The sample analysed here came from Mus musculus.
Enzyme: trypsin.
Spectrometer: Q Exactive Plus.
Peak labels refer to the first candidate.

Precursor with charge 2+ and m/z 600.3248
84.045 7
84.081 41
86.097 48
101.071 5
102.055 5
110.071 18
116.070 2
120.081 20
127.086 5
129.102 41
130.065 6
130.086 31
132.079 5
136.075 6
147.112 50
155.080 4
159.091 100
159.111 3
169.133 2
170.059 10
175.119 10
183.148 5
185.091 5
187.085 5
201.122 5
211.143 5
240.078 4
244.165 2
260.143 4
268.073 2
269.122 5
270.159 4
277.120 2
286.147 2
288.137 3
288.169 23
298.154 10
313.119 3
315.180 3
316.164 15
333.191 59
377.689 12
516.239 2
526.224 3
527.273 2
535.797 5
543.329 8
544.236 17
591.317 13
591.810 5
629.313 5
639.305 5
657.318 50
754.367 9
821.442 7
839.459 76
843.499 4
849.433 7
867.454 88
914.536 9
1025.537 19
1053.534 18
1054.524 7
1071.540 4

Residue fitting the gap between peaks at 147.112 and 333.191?
Gap: 186.079 | Match: tryptophan (W) | Residue mass: 186.079

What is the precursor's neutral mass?
In daltons, 1198.635, from (m/z − 1.00728) × 2.

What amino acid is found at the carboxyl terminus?
Lysine (K).

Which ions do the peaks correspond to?
147.112 = y1, 333.191 = y2, 543.329 = y4, 535.797 = y8++, 286.147 = b2, 544.236 = b4, 657.318 = b5, 754.367 = b6, 377.689 = b6++, 867.454 = b7, 1053.534 = b8, 527.273 = b8++, 129.102 = y1-H2O, 130.086 = y1-NH3, 315.180 = y2-H2O, 316.164 = y2-NH3, 269.122 = b2-NH3, 526.224 = b4-H2O, 639.305 = b5-H2O, 849.433 = b7-H2O, 102.055 = a1, 516.239 = a4, 839.459 = a7, 1025.537 = a8, 591.317 = precursor-H2O++, 591.810 = precursor-NH3++, 183.148 = internal-LP-CO, 211.143 = internal-LP, 84.045 = E-H2O immonium, 84.081 = K-NH3 immonium, 86.097 = L/I immonium, 159.091 = W immonium

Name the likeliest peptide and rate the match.
EREELPIWK (0.99)

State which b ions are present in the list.
b2, b4, b5, b6, b7 and b8.

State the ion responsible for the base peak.
Peak at m/z 159.091, assigned W immonium: the immonium ion of tryptophan.

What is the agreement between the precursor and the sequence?
The mass error is +0.4 ppm, as the calculated m/z is 600.3246.